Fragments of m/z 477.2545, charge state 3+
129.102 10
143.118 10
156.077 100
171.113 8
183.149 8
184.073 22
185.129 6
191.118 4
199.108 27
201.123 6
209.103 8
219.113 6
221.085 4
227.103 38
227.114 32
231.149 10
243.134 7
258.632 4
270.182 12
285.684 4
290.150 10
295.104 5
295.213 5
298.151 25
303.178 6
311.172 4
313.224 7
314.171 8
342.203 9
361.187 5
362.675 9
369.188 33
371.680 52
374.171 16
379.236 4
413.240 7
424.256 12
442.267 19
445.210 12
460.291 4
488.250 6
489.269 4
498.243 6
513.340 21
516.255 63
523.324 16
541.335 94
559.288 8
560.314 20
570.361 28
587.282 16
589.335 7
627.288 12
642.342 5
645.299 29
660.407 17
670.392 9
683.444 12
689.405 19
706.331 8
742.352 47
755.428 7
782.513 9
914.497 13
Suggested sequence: KALEVFPEFAAAH (high, 99%)
Chemical formula: C68H100N16O18
Monoisotopic mass: 1428.7402 Da
Share of listed intensity explained: 74%
Bond coverage: 10 of 12
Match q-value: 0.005
Source protein: UDP-N-acetylglucosamine--peptide N-acetylglucosaminyltransferase 110 kDa subunit (OGT, O15294)
Termini: one end was not made by the enzyme
Annotated peaks:
129.102 10 n/a
143.118 10 n/a
156.077 100 y_1
171.113 8 n/a
183.149 8 n/a
184.073 22 n/a
185.129 6 int(AL)
191.118 4 int(FA-CO)
199.108 27 int(PE-CO)
201.123 6 n/a
209.103 8 y_2-H2O
219.113 6 int(FA)
221.085 4 n/a
227.103 38 int(PE)
227.114 32 y_2
231.149 10 n/a
243.134 7 int(LE)
258.632 4 y_5++
270.182 12 n/a
285.684 4 n/a
290.150 10 int(FAA)
295.104 5 n/a
295.213 5 b_3-H2O
298.151 25 y_3
303.178 6 n/a
311.172 4 n/a
313.224 7 b_3
314.171 8 int(ALE)
342.203 9 int(LEV)
361.187 5 int(FAAA)
362.675 9 y_7-H2O++
369.188 33 y_4
371.680 52 y_7++
374.171 16 int(FPE)
379.236 4 n/a
413.240 7 int(ALEV)
424.256 12 b_4-H2O
442.267 19 b_4
445.210 12 y_8++
460.291 4 n/a
488.250 6 n/a
489.269 4 int(LEVF)
498.243 6 n/a
513.340 21 a_5
516.255 63 y_5
523.324 16 b_5-H2O
541.335 94 b_5
559.288 8 n/a
560.314 20 n/a
570.361 28 n/a
587.282 16 int(PEFAAA)
589.335 7 n/a
627.288 12 y_6-H2O
642.342 5 n/a
645.299 29 y_6
660.407 17 n/a
670.392 9 b_6-H2O
683.444 12 n/a
689.405 19 n/a
706.331 8 n/a
742.352 47 y_7
755.428 7 n/a
782.513 9 n/a
914.497 13 b_8

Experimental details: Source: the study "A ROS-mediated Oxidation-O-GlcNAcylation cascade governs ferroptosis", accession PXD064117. Taxonomy: Homo sapiens. The sample: material: gel band of OGT protein; extract: SDS-PAGE in-gel trypsin digest. The digestion used trypsin. Mass spectrometer Orbitrap Fusion Lumos, fragmentation HCD.